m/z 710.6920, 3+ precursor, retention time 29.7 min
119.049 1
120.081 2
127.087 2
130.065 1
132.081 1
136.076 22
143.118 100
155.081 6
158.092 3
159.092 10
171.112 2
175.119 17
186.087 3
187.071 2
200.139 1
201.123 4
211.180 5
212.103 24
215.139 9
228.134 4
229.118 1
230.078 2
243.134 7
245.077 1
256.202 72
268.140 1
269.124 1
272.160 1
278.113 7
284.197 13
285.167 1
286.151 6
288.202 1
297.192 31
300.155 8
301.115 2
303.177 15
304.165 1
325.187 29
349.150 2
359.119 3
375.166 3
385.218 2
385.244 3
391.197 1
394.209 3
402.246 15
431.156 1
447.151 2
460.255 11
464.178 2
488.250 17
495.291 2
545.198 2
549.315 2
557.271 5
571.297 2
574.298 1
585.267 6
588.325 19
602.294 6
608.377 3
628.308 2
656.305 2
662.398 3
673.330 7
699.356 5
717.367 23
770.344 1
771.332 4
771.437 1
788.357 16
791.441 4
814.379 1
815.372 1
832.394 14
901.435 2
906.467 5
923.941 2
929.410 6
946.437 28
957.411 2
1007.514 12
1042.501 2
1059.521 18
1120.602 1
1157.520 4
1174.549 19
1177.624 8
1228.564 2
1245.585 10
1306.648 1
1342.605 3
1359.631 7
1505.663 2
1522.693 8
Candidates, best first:
1) (+57.02)-IIPGGIYNADLNDEWVQR [strong, 85%]
PTMs: carbamidomethylation on the N-terminus
Elemental formula: C95H144N26O30
Theoretical neutral mass: 2129.0542 Da
Error: +0.0 ppm
Matched intensity: 78%
Cleavages seen: 15 of 17
From protein: Cystatin-SN (CST1, P01037)
Taxon: Homo sapiens
Fragment matches: a1 143.118; a2 256.202; internal-IPGG 325.187; y7 946.437; internal-PGG 212.103; y5 717.367; Y immonium 136.076; y4 588.325; y9 1174.549; y8 1059.521; internal-PGGIY 488.250; y1 175.119; y3 402.246; y2 303.177; y6 832.394; b2 284.197; y10 1245.585; W immonium 159.092; internal-ADL 300.155; y12 1522.693; internal-YN 278.113; y11 1359.631; y2-NH3 286.151; y7-NH3 929.410; internal-PG 155.081; internal-PGGIYN 602.294; y5-H2O 699.356; internal-LN 228.134; internal-DL-CO 201.123; y9-NH3 1157.520; b6 608.377; internal-NA 186.087; y1-NH3 158.092; y11-NH3 1342.605; internal-NDE 359.119; y8-NH3 1042.501; y12-NH3 1505.663; internal-ND 230.078; internal-NAD 301.115; y16++ 923.941; b5 495.291; y10-NH3 1228.564; y3-NH3 385.218; b1 171.112; internal-YNAD 464.178; internal-YNA 349.150; internal-AD 187.071; internal-NDEW 545.198; internal-PG-CO 127.087; y4-NH3 571.297; internal-IYN 391.197; internal-LN-CO 200.139; y6-NH3 815.372; internal-DL 229.118; internal-DEW 431.156; y6-H2O 814.379; internal-DE 245.077; y2-H2O 285.167; b7 771.437

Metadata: Biological source: Homo sapiens. The proteins were cleaved with trypsin. Run on Q Exactive HF.